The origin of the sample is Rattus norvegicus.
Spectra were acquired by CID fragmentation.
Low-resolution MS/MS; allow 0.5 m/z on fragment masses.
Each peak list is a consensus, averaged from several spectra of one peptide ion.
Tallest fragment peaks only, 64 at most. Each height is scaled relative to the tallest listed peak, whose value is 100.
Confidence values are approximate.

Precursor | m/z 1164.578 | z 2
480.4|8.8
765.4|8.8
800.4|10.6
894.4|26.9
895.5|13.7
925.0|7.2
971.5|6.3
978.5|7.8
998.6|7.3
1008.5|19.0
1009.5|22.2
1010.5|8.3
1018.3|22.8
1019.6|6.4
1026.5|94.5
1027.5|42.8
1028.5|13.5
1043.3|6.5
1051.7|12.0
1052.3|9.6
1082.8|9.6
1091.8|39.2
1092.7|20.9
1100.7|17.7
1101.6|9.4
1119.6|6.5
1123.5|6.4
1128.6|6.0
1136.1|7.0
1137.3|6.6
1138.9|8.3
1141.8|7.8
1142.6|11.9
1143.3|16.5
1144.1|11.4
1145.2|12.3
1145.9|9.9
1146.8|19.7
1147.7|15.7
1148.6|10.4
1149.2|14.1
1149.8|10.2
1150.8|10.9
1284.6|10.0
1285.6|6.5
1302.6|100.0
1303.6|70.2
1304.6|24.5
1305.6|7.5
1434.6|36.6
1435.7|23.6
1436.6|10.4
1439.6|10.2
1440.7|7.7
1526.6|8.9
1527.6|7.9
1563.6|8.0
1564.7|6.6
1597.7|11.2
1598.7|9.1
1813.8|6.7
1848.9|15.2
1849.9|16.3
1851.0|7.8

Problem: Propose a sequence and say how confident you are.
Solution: LIC[+57.0215]KSEASHPPVDEWVWFK
Reliability: secure
Also possible: none close

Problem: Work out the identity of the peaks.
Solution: y3 (480.4) | y5 (765.4) | y6 (894.4) | y7 (1009.5) | y10 (1302.6) | y11 (1439.6) | y12 (1526.6) | y13 (1597.7) | y15 (1813.8) | y16++ (971.5) | y17++ (1051.7) | b9 (1026.5) | b10 (1123.5) | b13 (1434.6) | b14 (1563.6) | b16 (1848.9) | b16++ (925.0) | b18++ (1091.8) | y10-H2O (1284.6) | b9-H2O (1008.5) | a9 (998.6) | y6 iso1 (895.5) | y7 iso1 (1010.5) | b9 iso1 (1027.5) | y10 iso1 (1303.6) | b13 iso1 (1435.7) | y11 iso1 (1440.7) | y12 iso1 (1527.6) | b14 iso1 (1564.7) | y13 iso1 (1598.7) | b16 iso1 (1849.9)

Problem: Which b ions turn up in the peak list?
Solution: b9, b10, b13, b14, b16 and b18.

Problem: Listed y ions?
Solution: y3, y5, y6, y7, y10, y11, y12, y13, y15, y16 and y17.